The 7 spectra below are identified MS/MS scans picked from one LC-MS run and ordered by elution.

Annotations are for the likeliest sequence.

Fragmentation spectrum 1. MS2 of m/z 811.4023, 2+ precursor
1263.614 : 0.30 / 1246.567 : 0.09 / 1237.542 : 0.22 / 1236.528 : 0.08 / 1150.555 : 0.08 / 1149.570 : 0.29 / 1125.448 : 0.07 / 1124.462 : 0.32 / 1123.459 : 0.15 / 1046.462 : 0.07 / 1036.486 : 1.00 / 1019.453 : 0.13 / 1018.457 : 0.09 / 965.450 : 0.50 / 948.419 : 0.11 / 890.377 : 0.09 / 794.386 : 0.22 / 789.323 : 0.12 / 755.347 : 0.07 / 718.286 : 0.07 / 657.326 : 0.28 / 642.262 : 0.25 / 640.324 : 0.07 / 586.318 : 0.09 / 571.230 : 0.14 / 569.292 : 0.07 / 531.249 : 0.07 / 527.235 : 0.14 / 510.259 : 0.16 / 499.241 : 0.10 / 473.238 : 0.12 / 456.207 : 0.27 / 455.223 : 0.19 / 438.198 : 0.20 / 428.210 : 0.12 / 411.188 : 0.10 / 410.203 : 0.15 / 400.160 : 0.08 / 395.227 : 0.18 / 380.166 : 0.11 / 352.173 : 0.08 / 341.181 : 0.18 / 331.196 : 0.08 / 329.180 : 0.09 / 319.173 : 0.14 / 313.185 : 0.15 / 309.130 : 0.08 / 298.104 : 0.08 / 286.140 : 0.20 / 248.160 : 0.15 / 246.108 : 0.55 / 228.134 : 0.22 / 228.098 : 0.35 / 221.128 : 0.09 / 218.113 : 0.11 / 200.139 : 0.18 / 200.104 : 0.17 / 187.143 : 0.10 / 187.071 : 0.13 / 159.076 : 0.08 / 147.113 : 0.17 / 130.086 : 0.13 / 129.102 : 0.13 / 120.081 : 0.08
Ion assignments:
m/z 120.081: imm F
m/z 129.102: y1-H2O
m/z 130.086: y1-NH3
m/z 147.113: y1
m/z 159.076: internal GT
m/z 200.139: internal LN-CO
m/z 218.113: a3
m/z 228.098: b3-H2O
m/z 228.134: internal LN
m/z 246.108: b3
m/z 248.160: y2
m/z 309.130: internal GNH
m/z 329.180: internal TLN
m/z 341.181: b4-H2O
m/z 380.166: internal AGNH
m/z 395.227: y3
m/z 400.160: internal HFD
m/z 455.223: b5-H2O
m/z 456.207: b5-NH3
m/z 473.238: b5
m/z 510.259: y4
m/z 569.292: b6-NH3
m/z 586.318: b6
m/z 640.324: b7-NH3
m/z 657.326: y5
m/z 794.386: y6
m/z 948.419: y8-NH3
m/z 965.450: y8
m/z 1019.453: y9-NH3
m/z 1036.486: y9
m/z 1149.570: y10
m/z 1263.614: y11
Interpretation: SGTLNIAGNHFDFTK (confidence 99%)
PTMs: none | Theoretical neutral mass: 1620.7896 Da | Mass error: +0.3 ppm | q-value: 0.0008 | Order not fixed by the main ion series: S1-T3, G8-N9

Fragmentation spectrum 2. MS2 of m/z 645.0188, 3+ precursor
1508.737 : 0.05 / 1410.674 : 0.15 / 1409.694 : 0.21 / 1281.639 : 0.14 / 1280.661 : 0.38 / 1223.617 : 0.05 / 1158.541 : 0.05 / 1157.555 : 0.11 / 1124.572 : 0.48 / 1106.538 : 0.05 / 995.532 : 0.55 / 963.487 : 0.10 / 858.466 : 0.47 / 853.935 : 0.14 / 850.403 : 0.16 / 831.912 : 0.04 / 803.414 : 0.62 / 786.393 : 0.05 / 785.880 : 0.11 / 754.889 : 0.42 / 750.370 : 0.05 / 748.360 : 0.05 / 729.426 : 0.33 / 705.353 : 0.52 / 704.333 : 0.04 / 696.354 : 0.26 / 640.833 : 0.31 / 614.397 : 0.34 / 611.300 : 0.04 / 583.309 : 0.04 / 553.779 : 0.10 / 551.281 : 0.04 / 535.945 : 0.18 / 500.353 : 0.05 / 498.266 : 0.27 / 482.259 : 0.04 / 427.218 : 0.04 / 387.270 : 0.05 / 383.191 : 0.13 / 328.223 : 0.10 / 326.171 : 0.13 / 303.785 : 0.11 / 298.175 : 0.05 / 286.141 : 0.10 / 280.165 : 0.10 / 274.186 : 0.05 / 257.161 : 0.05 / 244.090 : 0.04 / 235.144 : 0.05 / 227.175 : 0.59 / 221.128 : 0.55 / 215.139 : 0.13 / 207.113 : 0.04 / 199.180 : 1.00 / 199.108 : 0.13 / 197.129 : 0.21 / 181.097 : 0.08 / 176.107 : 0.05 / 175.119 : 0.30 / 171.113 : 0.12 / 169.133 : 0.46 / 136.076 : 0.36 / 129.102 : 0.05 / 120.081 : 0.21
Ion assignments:
m/z 169.133: internal PV-CO
m/z 171.113: internal TP-CO
m/z 175.119: y1
m/z 181.097: internal TP-H2O
m/z 197.129: internal PV
m/z 199.108: internal TP
m/z 199.180: a2
m/z 215.139: internal LT
m/z 227.175: b2
m/z 257.161: y2-NH3
m/z 274.186: y2
m/z 280.165: internal TPV-H2O
m/z 286.141: internal VEG
m/z 298.175: internal TPV
m/z 326.171: internal PVE
m/z 328.223: b3
m/z 383.191: internal PVEG
m/z 387.270: y3
m/z 427.218: internal TPVE
m/z 482.259: internal PVEGV
m/z 498.266: y8²⁺
m/z 500.353: y4
m/z 535.945: y14³⁺
m/z 553.779: y9-H2O²⁺
m/z 611.300: internal PVEGVE
m/z 614.397: y5
m/z 640.833: y11²⁺
m/z 696.354: y12-H2O²⁺
m/z 705.353: y12²⁺
m/z 729.426: y6
m/z 754.889: y13²⁺
m/z 803.414: y14²⁺
m/z 853.935: y15²⁺
m/z 858.466: y7
m/z 995.532: y8
m/z 1124.572: y9
m/z 1280.661: y11
m/z 1409.694: y12
Interpretation: LLTPVEGVEHEDNLIVR (confidence 99%)
PTMs: none | Theoretical neutral mass: 1932.0316 Da | Mass error: +1.5 ppm | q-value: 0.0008 | Order not fixed by the main ion series: G7-V8

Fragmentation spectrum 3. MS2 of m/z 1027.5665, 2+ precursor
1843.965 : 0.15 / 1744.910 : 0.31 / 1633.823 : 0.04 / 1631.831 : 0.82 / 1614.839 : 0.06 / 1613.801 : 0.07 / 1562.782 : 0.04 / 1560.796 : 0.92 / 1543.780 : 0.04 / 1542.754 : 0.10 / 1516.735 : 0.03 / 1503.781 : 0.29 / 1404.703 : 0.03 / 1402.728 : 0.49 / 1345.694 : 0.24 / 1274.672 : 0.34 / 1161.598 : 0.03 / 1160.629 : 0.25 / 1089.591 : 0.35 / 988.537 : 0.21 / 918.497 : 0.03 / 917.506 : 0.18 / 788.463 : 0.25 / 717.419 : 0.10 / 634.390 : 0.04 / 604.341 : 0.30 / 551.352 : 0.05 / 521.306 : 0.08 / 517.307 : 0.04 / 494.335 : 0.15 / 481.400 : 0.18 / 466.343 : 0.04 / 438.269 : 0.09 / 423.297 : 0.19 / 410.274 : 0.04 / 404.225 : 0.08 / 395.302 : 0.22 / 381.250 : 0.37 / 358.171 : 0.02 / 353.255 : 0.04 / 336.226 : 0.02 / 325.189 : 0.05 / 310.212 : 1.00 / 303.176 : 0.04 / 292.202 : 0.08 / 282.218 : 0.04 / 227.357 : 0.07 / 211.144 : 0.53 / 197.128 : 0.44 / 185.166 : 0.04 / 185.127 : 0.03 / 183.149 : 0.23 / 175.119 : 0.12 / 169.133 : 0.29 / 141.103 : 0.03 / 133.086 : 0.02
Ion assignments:
m/z 169.133: internal PV-CO
m/z 175.119: y1
m/z 183.149: a2
m/z 185.127: internal IA
m/z 197.128: internal PV
m/z 211.144: b2
m/z 282.218: a3
m/z 292.202: b3-H2O
m/z 303.176: y2
m/z 310.212: b3
m/z 358.171: internal ANAT
m/z 381.250: internal PVIA
m/z 395.302: a4
m/z 404.225: y3
m/z 423.297: b4
m/z 438.269: internal PVIAG
m/z 494.335: b5
m/z 517.307: y4
m/z 551.352: b6
m/z 604.341: y5
m/z 634.390: b7-H2O
m/z 717.419: y6
m/z 788.463: y7
m/z 917.506: y8
m/z 988.537: y9
m/z 1089.591: y10
m/z 1160.629: y11
m/z 1274.672: y12
m/z 1345.694: y13
m/z 1402.728: y14
m/z 1503.781: y15
m/z 1543.780: y16-NH3
m/z 1560.796: y16
m/z 1631.831: y17
m/z 1744.910: y18
m/z 1843.965: y19
Interpretation: IPVIAGTGANATAEAISLTQR (confidence 99%)
PTMs: none | Theoretical neutral mass: 2053.1168 Da | Mass error: +0.8 ppm | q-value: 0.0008 | Order not fixed by the main ion series: I1-P2

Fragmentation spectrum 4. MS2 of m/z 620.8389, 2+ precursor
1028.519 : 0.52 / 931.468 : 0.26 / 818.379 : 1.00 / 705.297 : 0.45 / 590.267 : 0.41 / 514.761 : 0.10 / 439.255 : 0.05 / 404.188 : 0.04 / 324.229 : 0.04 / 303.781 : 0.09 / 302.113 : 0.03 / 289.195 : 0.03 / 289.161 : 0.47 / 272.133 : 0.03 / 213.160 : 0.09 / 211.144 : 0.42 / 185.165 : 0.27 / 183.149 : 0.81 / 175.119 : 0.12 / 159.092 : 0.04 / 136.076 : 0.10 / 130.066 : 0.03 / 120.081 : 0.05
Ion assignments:
m/z 159.092: imm W
m/z 175.119: y1
m/z 183.149: internal LP-CO
m/z 185.165: a2
m/z 211.144: internal LP
m/z 213.160: b2
m/z 272.133: y2-NH3
m/z 289.161: y2
m/z 302.113: internal DW
m/z 324.229: internal LPI
m/z 404.188: y3
m/z 439.255: internal PIID
m/z 514.761: y8²⁺
m/z 590.267: y4
m/z 705.297: y5
m/z 818.379: y6
m/z 931.468: y7
m/z 1028.519: y8
Interpretation: VLPIIDWDNR (confidence 99%)
PTMs: none | Theoretical neutral mass: 1239.6612 Da | Mass error: +1.7 ppm | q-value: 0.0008 | Order not fixed by the main ion series: V1-L2

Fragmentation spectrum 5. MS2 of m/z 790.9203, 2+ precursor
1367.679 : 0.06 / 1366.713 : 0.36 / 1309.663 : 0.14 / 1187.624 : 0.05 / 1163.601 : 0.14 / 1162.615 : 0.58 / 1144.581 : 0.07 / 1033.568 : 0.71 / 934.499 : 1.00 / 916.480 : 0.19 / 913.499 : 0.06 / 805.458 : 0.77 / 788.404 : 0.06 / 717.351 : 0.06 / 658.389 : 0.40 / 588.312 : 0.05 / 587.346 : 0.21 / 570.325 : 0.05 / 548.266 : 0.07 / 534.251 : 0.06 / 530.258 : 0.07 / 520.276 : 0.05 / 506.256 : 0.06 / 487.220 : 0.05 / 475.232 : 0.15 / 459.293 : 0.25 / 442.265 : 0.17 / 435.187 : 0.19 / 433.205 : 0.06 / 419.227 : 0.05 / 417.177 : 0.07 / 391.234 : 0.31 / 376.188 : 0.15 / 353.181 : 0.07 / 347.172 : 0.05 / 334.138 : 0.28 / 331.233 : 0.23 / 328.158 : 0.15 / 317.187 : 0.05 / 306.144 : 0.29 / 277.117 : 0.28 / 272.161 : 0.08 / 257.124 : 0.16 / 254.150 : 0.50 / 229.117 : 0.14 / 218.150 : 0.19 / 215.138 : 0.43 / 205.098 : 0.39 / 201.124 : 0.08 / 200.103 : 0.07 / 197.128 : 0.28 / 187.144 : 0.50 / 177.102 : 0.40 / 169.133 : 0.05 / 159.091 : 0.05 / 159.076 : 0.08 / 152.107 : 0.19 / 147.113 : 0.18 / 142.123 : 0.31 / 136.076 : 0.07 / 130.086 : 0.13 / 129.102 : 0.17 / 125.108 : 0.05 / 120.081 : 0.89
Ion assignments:
m/z 120.081: imm F
m/z 129.102: y1-H2O
m/z 130.086: y1-NH3
m/z 147.113: y1
m/z 159.076: internal TG
m/z 177.102: internal GF-CO
m/z 187.144: a2
m/z 197.128: b2-H2O
m/z 200.103: internal AQ
m/z 201.124: y2-NH3
m/z 205.098: internal GF
m/z 215.138: b2
m/z 218.150: y2
m/z 229.117: internal EV
m/z 254.150: b3-H2O
m/z 257.124: internal QQ
m/z 272.161: b3
m/z 277.117: internal FE
m/z 306.144: internal TGF
m/z 331.233: y3
m/z 334.138: internal GFE
m/z 347.172: internal FAQ
m/z 376.188: internal FEV
m/z 391.234: a4
m/z 419.227: b4
m/z 433.205: internal GFEV
m/z 435.187: internal TGFE
m/z 442.265: y4-NH3
m/z 459.293: y4
m/z 475.232: internal FAQQ
m/z 520.276: a5
m/z 530.258: b5-H2O
m/z 548.266: b5
m/z 570.325: y5-NH3
m/z 587.346: y5
m/z 658.389: y6
m/z 805.458: y7
m/z 916.480: y8-H2O
m/z 934.499: y8
m/z 1033.568: y9
m/z 1144.581: y10-H2O
m/z 1162.615: y10
m/z 1309.663: y11
m/z 1366.713: y12
Interpretation: LTGFEVEFAQQLAK (confidence 99%)
PTMs: none | Theoretical neutral mass: 1579.8246 Da | Mass error: +0.9 ppm | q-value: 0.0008 | Order not fixed by the main ion series: L1-T2

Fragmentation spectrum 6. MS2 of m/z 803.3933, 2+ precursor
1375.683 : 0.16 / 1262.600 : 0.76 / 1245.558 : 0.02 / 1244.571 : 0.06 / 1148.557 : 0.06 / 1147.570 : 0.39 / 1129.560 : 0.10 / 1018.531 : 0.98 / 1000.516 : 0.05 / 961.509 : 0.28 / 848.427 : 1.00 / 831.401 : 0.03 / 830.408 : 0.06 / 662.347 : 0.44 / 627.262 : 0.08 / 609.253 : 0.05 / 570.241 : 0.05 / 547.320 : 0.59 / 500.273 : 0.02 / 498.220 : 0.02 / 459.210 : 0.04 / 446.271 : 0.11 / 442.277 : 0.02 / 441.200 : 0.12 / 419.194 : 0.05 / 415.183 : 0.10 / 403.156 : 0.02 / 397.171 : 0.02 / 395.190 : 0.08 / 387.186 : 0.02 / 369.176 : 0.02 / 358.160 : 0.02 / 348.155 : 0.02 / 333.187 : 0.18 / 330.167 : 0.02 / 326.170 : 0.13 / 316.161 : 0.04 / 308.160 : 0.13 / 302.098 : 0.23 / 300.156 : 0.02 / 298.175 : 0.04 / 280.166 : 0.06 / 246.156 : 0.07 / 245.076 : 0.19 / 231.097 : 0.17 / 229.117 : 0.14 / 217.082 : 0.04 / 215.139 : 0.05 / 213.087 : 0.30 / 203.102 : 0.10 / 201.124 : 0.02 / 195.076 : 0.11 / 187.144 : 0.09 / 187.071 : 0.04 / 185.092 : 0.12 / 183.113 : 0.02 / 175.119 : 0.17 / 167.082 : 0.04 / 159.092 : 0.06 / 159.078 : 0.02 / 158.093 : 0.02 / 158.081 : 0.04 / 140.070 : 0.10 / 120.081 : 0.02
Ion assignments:
m/z 158.093: y1-NH3
m/z 159.078: internal SA
m/z 159.092: imm W
m/z 175.119: y1
m/z 183.113: internal LS-H2O
m/z 187.071: internal EG
m/z 187.144: internal TI-CO
m/z 201.124: internal LS
m/z 203.102: a2
m/z 213.087: b2-H2O
m/z 215.139: internal TI
m/z 217.082: internal DT
m/z 229.117: internal ID
m/z 231.097: b2
m/z 245.076: internal DE
m/z 246.156: y2
m/z 300.156: internal EGL
m/z 302.098: internal DEG
m/z 316.161: y3-NH3
m/z 326.170: b3-H2O
m/z 330.167: internal TID
m/z 333.187: y3
m/z 358.160: internal IDE
m/z 415.183: internal IDEG
m/z 441.200: b4-H2O
m/z 446.271: y4
m/z 459.210: b4
m/z 547.320: y5
m/z 570.241: b5-H2O
m/z 627.262: b6-H2O
m/z 662.347: y6
m/z 830.408: y7-H2O
m/z 831.401: y7-NH3
m/z 848.427: y7
m/z 961.509: y8
m/z 1000.516: y9-H2O
m/z 1018.531: y9
m/z 1129.560: y10-H2O
m/z 1147.570: y10
m/z 1262.600: y11
m/z 1375.683: y12
Interpretation: ETIDEGLWDTLSAR (confidence 99%)
PTMs: none | Theoretical neutral mass: 1604.7682 Da | Mass error: +2.4 ppm | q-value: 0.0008 | Order not fixed by the main ion series: E1-T2

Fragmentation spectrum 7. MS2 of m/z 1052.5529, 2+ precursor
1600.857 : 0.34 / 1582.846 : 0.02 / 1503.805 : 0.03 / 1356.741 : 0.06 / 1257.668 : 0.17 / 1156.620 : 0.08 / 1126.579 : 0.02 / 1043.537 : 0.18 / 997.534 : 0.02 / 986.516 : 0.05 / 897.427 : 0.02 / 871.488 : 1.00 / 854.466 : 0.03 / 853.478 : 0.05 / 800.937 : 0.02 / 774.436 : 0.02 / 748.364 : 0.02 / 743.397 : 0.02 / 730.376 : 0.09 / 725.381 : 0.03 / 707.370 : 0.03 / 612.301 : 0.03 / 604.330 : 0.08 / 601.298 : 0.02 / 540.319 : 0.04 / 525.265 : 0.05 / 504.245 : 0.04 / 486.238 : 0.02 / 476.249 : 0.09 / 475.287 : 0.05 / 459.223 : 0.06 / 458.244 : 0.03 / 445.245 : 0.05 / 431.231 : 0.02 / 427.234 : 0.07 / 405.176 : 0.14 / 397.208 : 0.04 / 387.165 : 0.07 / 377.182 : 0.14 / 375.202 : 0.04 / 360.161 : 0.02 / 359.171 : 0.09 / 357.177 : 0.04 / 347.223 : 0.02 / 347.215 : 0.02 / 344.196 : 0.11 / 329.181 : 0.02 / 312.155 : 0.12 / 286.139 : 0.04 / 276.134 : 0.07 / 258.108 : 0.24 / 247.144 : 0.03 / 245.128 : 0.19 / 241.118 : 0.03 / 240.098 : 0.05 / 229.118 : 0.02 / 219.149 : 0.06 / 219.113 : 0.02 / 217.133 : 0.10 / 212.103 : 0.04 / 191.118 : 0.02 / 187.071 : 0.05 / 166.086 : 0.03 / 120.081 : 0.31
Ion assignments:
m/z 120.081: imm F
m/z 187.071: b2
m/z 191.118: internal AF-CO
m/z 217.133: internal PF-CO
m/z 219.113: internal AF
m/z 219.149: internal FV-CO
m/z 240.098: b3-H2O
m/z 245.128: internal PF
m/z 247.144: internal FV
m/z 258.108: b3
m/z 276.134: internal GAF
m/z 286.139: internal LGD
m/z 329.181: internal QSL
m/z 344.196: internal FVP
m/z 375.202: internal GAFV
m/z 377.182: a4
m/z 387.165: b4-H2O
m/z 397.208: internal PGIE
m/z 405.176: b4
m/z 445.245: internal PFVT
m/z 475.287: y4
m/z 476.249: a5
m/z 486.238: b5-H2O
m/z 504.245: b5
m/z 525.265: internal PGIEQ
m/z 601.298: b6
m/z 604.330: y5
m/z 612.301: internal PGIEQS
m/z 743.397: y14-H2O²⁺
m/z 748.364: b7
m/z 774.436: y7
m/z 800.937: y15²⁺
m/z 853.478: y8-H2O
m/z 854.466: y8-NH3
m/z 871.488: y8
m/z 986.516: y9
m/z 1043.537: y10
m/z 1156.620: y11
m/z 1257.668: y12
m/z 1356.741: y13
m/z 1503.805: y14
m/z 1582.846: y15-H2O
m/z 1600.857: y15
Interpretation: EGAFVPFVTLGDPGIEQSLK (confidence 99%)
PTMs: none | Theoretical neutral mass: 2103.0888 Da | Mass error: +1.2 ppm | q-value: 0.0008 | Order not fixed by the main ion series: E1-G2, G14-I15, Q17-K20

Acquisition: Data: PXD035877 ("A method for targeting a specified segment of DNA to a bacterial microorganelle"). The biological source of the sample is Escherichia coli. Conditions of this sample: strain: JW0336 (Keio collection, lacI deletion); material: affinity-purified Pdu microcompartments; treatment: L-arabinose induction; dose: 0.4% L-arabinose; time: 1 h induction; medium: M9 minimal medium with 0.2% glucose; extract: SDS-PAGE gel band tryptic digest; method: nanoLC C18, solariX XR FT-ICR, HCD MS/MS. The proteins underwent trypsin digestion. Which fragmentation method? HCD.